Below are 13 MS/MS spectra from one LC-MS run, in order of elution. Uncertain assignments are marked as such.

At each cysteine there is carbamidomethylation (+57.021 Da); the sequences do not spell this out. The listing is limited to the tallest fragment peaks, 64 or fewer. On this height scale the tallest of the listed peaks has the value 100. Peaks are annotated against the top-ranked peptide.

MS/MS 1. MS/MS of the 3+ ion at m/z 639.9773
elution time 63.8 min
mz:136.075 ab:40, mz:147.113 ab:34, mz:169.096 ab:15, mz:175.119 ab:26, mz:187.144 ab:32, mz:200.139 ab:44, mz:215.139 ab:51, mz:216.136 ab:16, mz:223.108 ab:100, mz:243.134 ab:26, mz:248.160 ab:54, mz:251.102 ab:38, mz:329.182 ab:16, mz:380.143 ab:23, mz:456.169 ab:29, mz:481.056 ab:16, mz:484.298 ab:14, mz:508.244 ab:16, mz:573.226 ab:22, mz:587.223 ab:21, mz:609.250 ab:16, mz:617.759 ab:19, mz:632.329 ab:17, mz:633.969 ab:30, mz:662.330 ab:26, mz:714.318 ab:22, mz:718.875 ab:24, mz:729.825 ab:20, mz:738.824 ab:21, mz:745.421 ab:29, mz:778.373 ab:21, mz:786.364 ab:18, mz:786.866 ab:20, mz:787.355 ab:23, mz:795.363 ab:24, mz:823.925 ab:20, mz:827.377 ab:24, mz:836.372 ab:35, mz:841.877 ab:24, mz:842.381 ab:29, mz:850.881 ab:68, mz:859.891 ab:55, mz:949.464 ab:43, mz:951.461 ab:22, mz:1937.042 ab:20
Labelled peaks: 147.11 y1; 248.16 y2; 738.82 y12^2+; 795.36 y13^2+; 859.89 y14^2+; 200.14 b2; 329.18 b3; 714.32 b12^2+; 778.37 b13^2+; 729.83 y12-H2O^2+; 786.36 y13-H2O^2+; 786.87 y13-NH3^2+; 850.88 y14-H2O^2+; 827.38 b14-NH3^2+; 633.97 prec-H2O^3+; 136.08 imm(Y)
Rank 1: AKEIIADYEQDLKDTK with a potassium ion in place of a proton (+37.956 Da); the site is not settled
Confidence in the match: 40%

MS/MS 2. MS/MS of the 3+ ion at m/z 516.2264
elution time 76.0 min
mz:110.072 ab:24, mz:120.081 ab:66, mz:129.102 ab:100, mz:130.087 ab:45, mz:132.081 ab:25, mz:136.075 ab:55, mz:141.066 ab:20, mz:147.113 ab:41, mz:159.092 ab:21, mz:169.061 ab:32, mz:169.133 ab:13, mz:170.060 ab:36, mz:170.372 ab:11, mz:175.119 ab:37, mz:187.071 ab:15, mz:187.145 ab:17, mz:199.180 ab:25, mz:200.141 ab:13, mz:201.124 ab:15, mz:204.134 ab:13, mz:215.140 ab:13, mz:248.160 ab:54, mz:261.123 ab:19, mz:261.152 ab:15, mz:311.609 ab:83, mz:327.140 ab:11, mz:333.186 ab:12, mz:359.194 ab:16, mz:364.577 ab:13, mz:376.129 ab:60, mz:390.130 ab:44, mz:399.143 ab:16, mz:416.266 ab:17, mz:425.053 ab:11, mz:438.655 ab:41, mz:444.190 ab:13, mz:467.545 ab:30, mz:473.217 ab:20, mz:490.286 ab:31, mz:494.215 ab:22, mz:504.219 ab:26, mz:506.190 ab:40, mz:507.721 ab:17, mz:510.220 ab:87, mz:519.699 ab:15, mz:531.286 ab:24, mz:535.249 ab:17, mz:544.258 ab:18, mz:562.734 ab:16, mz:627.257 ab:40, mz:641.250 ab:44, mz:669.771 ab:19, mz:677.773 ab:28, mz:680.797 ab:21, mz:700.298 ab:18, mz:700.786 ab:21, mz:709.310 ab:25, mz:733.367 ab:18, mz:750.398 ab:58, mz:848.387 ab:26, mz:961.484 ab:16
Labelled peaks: 147.11 y1; 248.16 y2; 490.29 y4; 750.40 y6; 544.26 y9^2+; 680.80 y12^2+; 709.31 y13^2+; 187.07 b2; 129.10 y1-H2O; 130.09 y1-NH3; 359.19 y3-H2O; 733.37 y6-NH3; 535.25 y9-H2O^2+; 700.30 y13-H2O^2+; 169.06 b2-H2O; 510.22 prec-H2O^3+; 136.08 imm(Y)
Rank 1: EGGSEGIEPYLETK, carrying a potassium ion in place of a proton (+37.956 Da) at an undetermined site
Confidence in the match: 90%

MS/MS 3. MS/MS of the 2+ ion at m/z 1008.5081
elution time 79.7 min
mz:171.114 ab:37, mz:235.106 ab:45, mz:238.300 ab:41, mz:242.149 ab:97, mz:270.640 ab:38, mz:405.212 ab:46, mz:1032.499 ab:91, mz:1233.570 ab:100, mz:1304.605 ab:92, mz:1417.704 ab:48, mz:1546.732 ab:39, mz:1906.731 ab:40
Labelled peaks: 1032.50 y9; 1233.57 y11; 1304.61 y12; 1417.70 y13; 1546.73 y14; 171.11 b2; 242.15 b3
Rank 1: AVAIN(deam)ELASNPVTMDDARK
Confidence in the match: 90%

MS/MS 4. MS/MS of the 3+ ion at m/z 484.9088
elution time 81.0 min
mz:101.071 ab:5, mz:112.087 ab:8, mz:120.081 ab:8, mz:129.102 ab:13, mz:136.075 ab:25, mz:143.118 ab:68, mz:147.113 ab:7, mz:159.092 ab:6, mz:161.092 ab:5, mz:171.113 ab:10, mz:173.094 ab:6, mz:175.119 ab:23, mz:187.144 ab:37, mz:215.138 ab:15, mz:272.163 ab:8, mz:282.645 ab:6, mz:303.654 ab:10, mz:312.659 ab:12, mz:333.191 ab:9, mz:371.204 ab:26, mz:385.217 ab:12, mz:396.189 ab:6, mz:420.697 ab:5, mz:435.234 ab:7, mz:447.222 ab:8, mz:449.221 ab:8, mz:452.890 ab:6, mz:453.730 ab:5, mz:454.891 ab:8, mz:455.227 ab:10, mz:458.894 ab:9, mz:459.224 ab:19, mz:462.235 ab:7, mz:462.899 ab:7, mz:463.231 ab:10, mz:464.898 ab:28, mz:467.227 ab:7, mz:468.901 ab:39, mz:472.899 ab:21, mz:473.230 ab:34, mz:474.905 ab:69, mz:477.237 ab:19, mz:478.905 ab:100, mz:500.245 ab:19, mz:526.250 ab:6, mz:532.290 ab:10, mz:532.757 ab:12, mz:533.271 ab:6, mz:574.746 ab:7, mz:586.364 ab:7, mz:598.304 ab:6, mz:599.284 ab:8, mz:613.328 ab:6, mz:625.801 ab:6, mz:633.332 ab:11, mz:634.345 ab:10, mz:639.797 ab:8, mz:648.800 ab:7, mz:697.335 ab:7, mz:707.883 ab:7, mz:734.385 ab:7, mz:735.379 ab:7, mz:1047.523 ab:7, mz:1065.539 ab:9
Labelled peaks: 175.12 y1; 586.36 y5; 420.70 y7^2+; 477.24 y8^2+; 599.28 y10^2+; 648.80 y11^2+; 371.20 b3; 500.25 b4; 613.33 b5; 639.80 b11^2+; 385.22 y3-NH3; 532.76 y9-H2O^2+; 120.08 b2-NH3^2+; 574.75 b10-NH3^2+; 478.91 prec-H2O^3+; 112.09 imm(R-NH3)
Rank 1: RVDELSEALNLR with a calcium ion in place of two protons (+37.947 Da); the site is not settled
Confidence in the match: 90%

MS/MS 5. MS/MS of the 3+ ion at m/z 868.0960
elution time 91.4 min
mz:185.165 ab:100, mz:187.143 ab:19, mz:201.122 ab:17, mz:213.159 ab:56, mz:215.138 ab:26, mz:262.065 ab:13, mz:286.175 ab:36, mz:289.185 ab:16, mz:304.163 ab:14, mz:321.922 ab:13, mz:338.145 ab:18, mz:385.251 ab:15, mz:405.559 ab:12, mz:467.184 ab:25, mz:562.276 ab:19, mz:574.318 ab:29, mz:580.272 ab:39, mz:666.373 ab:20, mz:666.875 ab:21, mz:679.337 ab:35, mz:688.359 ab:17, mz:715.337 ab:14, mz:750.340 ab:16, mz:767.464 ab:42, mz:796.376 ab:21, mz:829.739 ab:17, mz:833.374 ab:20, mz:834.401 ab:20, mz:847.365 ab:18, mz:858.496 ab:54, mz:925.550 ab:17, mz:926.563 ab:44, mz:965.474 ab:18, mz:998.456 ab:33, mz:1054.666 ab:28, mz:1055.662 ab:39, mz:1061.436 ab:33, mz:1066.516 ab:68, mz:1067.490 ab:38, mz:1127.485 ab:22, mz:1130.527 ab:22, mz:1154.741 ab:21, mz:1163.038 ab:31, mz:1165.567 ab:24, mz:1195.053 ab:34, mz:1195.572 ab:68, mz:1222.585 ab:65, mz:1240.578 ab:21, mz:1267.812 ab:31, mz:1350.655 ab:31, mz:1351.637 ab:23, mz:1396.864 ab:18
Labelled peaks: 574.32 y6; 688.36 y7; 998.46 y9; 1127.49 y10; 1240.58 y11; 965.47 y17^2+; 1130.53 y20^2+; 1195.05 y21^2+; 213.16 b2; 1222.59 y11-H2O; 1350.66 y12-H2O; 1351.64 y12-NH3; 185.17 a2
Rank 1: LVEENSADVYLKLEYM(ox)NPGSSVK with an M+1 precursor
Confidence in the match: 85%

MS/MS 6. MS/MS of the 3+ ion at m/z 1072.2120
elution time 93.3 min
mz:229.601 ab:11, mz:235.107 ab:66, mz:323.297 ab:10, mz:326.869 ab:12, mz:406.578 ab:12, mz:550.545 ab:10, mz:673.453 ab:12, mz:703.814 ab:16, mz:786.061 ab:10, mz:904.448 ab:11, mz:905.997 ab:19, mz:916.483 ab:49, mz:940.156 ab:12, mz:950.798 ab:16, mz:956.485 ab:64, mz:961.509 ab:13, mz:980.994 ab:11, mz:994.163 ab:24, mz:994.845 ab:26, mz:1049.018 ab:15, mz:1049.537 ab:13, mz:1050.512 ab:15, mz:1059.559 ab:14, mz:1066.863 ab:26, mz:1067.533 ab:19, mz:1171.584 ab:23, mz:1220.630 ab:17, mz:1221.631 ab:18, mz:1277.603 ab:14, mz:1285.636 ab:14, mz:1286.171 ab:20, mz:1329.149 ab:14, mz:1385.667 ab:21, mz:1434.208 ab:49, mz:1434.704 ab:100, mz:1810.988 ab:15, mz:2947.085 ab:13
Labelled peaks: 916.48 y18^2+; 1220.63 y23^2+; 1434.21 y27^2+; 956.49 y27^3+; 235.11 b2; 1329.15 b25^2+; 1385.67 b26^2+; 1434.70 y27^2+ iso1
Rank 1: YALPNSEVMIHQPLGGAQGQATEIEIAAKR with a sodium ion in place of a proton (+21.982 Da); the site is not settled
Confidence in the match: 40%

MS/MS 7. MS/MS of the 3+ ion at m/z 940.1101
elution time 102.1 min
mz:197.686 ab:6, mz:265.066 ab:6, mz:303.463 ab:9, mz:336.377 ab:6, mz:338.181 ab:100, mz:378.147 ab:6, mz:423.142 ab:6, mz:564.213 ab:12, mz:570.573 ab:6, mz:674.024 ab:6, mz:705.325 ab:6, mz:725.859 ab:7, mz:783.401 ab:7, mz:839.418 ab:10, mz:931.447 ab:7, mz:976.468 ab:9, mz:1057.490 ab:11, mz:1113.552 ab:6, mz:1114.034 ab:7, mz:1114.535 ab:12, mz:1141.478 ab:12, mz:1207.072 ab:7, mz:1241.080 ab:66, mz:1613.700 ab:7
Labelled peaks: 338.18 y2; 725.86 y13^2+; 839.42 y15^2+; 1057.49 y19^2+; 1114.03 y20^2+; 705.33 b6; 1141.48 b10; 1241.08 b23^2+; 1114.54 y20^2+ iso1
Rank 1: M(ox)YLGE(-h2o)IYGTDNIPAYAAPARAEDYR
Confidence in the match: 30%

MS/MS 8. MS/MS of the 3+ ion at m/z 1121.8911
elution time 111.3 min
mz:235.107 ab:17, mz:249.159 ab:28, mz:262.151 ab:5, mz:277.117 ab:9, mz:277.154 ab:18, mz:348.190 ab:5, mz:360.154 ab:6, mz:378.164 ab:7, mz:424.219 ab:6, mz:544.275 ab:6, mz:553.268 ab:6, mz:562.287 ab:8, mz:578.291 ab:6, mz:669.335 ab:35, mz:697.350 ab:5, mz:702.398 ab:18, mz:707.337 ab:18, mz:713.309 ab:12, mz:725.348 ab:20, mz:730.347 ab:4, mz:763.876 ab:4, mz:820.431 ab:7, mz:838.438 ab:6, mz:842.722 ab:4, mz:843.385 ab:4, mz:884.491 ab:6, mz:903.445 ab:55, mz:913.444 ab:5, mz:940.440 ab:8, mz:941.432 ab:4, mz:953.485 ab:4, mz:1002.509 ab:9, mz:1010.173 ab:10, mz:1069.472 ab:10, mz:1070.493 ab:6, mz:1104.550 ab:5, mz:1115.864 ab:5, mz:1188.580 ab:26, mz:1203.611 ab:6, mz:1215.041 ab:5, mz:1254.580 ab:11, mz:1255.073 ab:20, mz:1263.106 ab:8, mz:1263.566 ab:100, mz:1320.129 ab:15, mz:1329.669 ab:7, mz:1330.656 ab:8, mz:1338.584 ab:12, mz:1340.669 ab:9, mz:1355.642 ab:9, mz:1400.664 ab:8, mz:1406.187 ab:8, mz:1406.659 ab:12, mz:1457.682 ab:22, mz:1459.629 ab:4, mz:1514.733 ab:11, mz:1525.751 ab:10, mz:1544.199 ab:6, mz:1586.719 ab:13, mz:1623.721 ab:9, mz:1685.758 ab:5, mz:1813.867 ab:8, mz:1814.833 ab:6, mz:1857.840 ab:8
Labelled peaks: 262.15 y2; 702.40 y6; 953.49 y8; 1340.67 y13; 1525.75 y15; 913.44 y18^2+; 1514.73 y28^2+; 1010.17 y28^3+; 235.11 b2; 1330.66 b25^2+; 1002.51 b18-H2O^2+
Rank 1: SFVPYMDKIQEVVSNVGQGSGSVNHPMLVSR with an M+2 precursor
Confidence in the match: 60%
Alternative assignments: SFVPYMDKIQ(deam)EVVSNVGQGSGSVNHPMLVSR with an M+1 precursor, probability 15%; SFVPYMDKIQEVVSN(deam)VGQGSGSVNHPMLVSR with an M+1 precursor, probability 5%

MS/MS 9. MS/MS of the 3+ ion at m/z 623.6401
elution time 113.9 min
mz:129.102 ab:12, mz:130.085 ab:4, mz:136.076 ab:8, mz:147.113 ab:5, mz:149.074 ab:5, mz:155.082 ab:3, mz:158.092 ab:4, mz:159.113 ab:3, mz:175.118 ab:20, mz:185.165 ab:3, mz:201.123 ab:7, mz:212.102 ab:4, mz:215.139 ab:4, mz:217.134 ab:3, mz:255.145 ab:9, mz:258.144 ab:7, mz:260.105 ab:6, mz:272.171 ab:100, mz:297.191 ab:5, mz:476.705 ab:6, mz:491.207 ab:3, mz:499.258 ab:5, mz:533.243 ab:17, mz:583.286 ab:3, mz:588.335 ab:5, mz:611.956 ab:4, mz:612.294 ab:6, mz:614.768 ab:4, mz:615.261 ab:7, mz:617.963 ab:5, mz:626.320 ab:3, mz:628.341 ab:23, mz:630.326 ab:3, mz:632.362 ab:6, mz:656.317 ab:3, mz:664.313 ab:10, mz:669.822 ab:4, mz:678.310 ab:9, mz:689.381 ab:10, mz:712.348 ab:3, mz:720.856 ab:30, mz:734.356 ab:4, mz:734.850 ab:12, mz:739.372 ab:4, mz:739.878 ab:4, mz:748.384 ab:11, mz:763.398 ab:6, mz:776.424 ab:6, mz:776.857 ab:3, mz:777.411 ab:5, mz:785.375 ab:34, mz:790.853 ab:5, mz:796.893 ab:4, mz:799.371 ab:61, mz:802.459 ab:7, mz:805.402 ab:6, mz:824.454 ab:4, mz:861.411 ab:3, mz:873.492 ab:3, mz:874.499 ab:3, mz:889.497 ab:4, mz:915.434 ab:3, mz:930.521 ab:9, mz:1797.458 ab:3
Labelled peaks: no ion series assigned
Rank 1: no confident match

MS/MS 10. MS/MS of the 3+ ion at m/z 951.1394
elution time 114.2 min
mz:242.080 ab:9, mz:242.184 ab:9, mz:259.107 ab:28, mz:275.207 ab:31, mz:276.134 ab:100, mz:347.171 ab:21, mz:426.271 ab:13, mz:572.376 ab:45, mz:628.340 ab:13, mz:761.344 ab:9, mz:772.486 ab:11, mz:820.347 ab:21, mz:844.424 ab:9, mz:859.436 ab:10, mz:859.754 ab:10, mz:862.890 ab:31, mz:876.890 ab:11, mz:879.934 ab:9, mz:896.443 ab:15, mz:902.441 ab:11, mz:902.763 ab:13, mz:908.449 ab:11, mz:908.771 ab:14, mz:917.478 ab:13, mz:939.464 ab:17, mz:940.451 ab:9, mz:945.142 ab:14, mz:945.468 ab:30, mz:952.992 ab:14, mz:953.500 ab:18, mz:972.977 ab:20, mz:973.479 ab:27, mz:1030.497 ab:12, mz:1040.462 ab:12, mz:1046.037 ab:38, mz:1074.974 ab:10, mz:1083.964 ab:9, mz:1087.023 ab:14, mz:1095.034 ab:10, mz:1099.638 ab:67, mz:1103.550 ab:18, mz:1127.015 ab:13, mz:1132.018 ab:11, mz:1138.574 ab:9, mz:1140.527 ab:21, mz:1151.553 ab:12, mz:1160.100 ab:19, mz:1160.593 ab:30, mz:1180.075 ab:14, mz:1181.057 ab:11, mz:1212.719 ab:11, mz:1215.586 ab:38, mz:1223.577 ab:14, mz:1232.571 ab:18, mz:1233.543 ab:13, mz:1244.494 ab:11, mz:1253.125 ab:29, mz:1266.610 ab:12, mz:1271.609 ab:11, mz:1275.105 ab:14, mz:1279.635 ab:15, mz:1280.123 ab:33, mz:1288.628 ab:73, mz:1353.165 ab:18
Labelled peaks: no ion series assigned
Rank 1: no confident match

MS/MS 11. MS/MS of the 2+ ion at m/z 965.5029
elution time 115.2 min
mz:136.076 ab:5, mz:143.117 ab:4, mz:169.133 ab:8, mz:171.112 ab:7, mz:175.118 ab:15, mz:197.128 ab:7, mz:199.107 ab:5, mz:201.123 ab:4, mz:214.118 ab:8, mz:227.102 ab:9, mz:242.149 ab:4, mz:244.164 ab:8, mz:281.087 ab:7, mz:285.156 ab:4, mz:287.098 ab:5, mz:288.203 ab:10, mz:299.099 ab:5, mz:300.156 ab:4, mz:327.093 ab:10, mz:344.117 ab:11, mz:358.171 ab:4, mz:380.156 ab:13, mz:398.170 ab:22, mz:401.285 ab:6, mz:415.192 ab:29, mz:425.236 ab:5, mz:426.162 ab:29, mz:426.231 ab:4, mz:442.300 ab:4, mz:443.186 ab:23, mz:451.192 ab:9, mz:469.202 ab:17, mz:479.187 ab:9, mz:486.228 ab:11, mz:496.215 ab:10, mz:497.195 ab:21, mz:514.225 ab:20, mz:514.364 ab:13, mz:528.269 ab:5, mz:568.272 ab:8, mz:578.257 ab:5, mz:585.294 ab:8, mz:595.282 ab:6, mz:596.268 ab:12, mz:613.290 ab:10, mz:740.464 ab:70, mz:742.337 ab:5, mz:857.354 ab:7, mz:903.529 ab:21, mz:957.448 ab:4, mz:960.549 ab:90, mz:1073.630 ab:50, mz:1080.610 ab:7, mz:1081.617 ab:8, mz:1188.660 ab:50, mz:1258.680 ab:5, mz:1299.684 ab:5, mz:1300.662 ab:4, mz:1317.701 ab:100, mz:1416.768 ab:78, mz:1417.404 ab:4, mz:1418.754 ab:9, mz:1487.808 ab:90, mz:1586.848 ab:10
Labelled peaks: 175.12 y1; 288.20 y2; 401.29 y3; 514.36 y4; 740.46 y6; 903.53 y7; 960.55 y8; 1073.63 y9; 1188.66 y10; 1317.70 y11; 1416.77 y12; 1487.81 y13; 344.12 b4; 443.19 b5; 514.23 b6; 613.29 b7; 742.34 b8; 857.35 b9; 1299.68 y11-H2O; 1300.66 y11-NH3; 327.09 b4-NH3; 426.16 b5-NH3; 496.22 b6-H2O; 497.20 b6-NH3; 595.28 b7-H2O; 596.27 b7-NH3; 415.19 a5; 486.23 a6; 585.29 a7; 143.12 VA-CO internal; 171.11 VA internal; 199.11 PE-CO internal; 214.12 NV internal; 227.10 PE internal; 285.16 NVA internal; 287.10 N(deam)GN internal; 300.16 AVE internal; 136.08 imm(Y)
Rank 1: GN(deam)GNVAVEDIGYPELILR
Confidence in the match: 98%

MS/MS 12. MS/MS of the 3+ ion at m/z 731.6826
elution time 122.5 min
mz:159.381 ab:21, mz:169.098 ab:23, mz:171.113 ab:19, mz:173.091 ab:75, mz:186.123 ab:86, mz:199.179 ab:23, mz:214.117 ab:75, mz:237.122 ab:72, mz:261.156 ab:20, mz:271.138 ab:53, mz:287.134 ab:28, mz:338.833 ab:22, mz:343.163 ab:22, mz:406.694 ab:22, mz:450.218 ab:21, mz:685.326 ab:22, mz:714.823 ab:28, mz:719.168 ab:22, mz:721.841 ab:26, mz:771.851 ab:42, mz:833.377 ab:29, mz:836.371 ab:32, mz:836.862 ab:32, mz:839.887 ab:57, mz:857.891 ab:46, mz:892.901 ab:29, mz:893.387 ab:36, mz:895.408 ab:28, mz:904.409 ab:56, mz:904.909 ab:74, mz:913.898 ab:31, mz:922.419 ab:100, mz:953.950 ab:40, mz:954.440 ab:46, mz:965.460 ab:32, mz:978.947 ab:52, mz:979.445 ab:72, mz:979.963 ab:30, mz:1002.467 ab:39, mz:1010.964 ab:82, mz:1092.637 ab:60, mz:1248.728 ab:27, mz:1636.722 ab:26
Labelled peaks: 237.12 y2; 839.89 y14^2+; 904.41 y15^2+; 953.95 y16^2+; 1010.96 y17^2+; 173.09 b2; 287.13 b3; 857.89 b15^2+; 922.42 b16^2+; 978.95 b17^2+; 895.41 y15-H2O^2+; 1002.47 y17-NH3^2+; 913.90 b16-NH3^2+; 904.91 y15^2+ iso1; 979.45 b17^2+ iso1
Rank 1: TANVELTKEDISFIDELFA with a potassium ion in place of a proton (+37.956 Da); the site is not settled
Confidence in the match: 40%

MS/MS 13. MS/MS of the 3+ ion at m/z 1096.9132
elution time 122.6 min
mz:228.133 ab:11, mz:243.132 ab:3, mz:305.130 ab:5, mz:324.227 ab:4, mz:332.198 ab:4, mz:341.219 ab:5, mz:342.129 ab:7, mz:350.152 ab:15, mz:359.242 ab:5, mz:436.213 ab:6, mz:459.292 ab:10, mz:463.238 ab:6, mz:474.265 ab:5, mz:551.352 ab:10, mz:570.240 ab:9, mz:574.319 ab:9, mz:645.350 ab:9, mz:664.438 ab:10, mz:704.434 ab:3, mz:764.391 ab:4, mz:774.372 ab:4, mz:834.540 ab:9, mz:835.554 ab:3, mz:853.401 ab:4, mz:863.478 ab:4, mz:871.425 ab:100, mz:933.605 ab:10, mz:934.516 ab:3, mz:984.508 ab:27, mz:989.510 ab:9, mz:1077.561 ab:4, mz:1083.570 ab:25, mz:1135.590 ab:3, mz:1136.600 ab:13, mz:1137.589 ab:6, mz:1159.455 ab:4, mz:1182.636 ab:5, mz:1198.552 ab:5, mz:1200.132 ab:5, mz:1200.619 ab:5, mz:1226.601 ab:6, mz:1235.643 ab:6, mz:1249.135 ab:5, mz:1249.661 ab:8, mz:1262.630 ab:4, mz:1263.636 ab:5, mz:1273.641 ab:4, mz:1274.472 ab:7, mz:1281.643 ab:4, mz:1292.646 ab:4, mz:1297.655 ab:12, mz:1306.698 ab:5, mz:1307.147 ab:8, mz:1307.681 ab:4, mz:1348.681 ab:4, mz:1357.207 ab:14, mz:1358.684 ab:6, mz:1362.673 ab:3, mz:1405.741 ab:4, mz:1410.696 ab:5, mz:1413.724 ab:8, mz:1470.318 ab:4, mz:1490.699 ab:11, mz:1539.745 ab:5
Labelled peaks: 459.29 y5; 574.32 y6; 645.35 y7; 989.51 y11; 1136.60 y12; 1235.64 y13; 1306.70 y25^2+; 1357.21 y26^2+; 1413.72 y27^2+; 350.15 b3; 463.24 b4; 1297.66 y25-H2O^2+; 1348.68 y26-NH3^2+; 774.37 b7-H2O
Rank 1: FAMLLTDVSDIVKDTEFKVFSSAVAN(deam)GGVVK
Confidence in the match: 90%

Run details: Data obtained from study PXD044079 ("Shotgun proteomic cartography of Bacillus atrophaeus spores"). Origin (species): Bacillus atrophaeus ATCC 9372. Sample details: strain: ATCC 9372; material: spores; extract: SDS-PAGE single band, trypsin digest. Proteolysis was carried out with trypsin. The peptides were measured on Q Exactive HF.